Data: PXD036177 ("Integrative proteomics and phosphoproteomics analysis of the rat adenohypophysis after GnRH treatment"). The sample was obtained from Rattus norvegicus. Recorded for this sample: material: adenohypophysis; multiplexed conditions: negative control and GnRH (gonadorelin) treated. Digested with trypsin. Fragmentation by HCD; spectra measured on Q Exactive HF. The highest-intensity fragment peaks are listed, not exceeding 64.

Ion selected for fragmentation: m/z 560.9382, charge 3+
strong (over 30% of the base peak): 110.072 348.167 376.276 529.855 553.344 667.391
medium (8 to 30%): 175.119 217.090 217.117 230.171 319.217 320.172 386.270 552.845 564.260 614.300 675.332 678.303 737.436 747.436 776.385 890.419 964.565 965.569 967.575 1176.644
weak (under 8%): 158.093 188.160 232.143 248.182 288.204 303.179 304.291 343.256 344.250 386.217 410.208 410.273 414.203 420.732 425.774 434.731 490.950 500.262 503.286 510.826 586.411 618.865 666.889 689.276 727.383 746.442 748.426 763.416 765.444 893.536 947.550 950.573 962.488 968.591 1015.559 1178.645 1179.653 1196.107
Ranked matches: {"(+229.16)-LC(+57.02)GDTNLNNM(+15.99)QR": 0.90}
Modified residues: a TMT 6/10/11-plex tag on the N-terminus, carbamidomethylation on C2 and oxidation on M10
Precursor error: +0.3 ppm
Intensity explained: 18%
Stretches of unproven order: G3-D4, N9-M10
Annotation: tag ion = 230.171, b4+ = 675.332, b6+ = 890.419, y5-CH4SO+ = 614.300, y5+ = 678.303, y1+ = 175.119, b5+ = 776.385, y4+ = 564.260, b2+ = 503.286, y4-CH4SO+ = 500.262, b1+ = 343.256, y2+ = 303.179, y6-CH4SO+ = 727.383, y1-NH3+ = 158.093, y3-CH4SO+ = 386.217